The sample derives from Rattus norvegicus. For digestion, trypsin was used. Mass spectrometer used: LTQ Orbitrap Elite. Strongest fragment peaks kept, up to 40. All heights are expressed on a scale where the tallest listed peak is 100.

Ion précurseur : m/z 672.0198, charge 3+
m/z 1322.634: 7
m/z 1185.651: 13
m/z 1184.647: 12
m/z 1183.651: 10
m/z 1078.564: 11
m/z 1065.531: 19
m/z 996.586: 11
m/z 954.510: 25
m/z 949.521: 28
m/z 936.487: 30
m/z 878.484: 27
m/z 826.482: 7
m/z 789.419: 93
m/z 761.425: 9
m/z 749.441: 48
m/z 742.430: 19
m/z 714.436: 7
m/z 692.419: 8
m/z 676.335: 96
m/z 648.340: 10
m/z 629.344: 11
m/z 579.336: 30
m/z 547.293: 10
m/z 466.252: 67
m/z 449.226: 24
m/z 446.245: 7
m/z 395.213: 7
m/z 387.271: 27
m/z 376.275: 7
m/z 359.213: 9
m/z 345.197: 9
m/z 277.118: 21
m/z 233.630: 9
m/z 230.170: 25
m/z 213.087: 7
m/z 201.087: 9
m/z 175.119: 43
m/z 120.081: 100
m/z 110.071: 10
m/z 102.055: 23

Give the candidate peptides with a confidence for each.
[TMT6plex]-ESTELFEAEGILPGHR
Confidence in the match: confident, 99%

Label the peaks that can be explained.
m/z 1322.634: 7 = b10+
m/z 1185.651: 13 = none
m/z 1184.647: 12 = none
m/z 1183.651: 10 = none
m/z 1078.564: 11 = y10+
m/z 1065.531: 19 = b7+
m/z 996.586: 11 = none
m/z 954.510: 25 = none
m/z 949.521: 28 = y9+
m/z 936.487: 30 = b6+
m/z 878.484: 27 = y8+
m/z 826.482: 7 = none
m/z 789.419: 93 = b5+
m/z 761.425: 9 = a5+
m/z 749.441: 48 = y7+
m/z 742.430: 19 = none
m/z 714.436: 7 = none
m/z 692.419: 8 = y6+
m/z 676.335: 96 = b4+
m/z 648.340: 10 = a4+
m/z 629.344: 11 = none
m/z 579.336: 30 = y5+
m/z 547.293: 10 = b3+
m/z 466.252: 67 = y4+
m/z 449.226: 24 = y4-NH3+
m/z 446.245: 7 = b2+
m/z 395.213: 7 = none
m/z 387.271: 27 = none
m/z 376.275: 7 = none
m/z 359.213: 9 = b1+
m/z 345.197: 9 = none
m/z 277.118: 21 = int FE
m/z 233.630: 9 = y4++
m/z 230.170: 25 = tag ion
m/z 213.087: 7 = none
m/z 201.087: 9 = int EA
m/z 175.119: 43 = y1+
m/z 120.081: 100 = imm F
m/z 110.071: 10 = imm H
m/z 102.055: 23 = imm E

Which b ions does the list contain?
b1, b2, b3, b4, b5, b6, b7 and b10.

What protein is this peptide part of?
NADH:ubiquinone oxidoreductase subunit V3 (Ndufv3, G3V644), residues 269 to 284.

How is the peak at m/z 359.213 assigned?
m/z 359.213 is due to b1+, that is, the first residue (E), charge 1+.